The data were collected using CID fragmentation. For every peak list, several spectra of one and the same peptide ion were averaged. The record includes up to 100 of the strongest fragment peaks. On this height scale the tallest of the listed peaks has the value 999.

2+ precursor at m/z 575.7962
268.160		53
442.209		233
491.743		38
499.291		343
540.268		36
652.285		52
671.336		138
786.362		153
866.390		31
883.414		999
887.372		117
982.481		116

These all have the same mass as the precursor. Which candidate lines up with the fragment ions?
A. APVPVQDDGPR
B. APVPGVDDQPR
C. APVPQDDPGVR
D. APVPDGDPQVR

APVPDGDPQVR (D).

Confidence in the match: almost certain
Peak labels: y4 (499.291) | y6 (671.336) | y7 (786.362) | y8 (883.414) | y8^2 (442.209) | y9 (982.481) | y9^2 (491.743) | y10^2 (540.268) | b3 (268.160) | b7 (652.285) | y8-NH3 (866.390)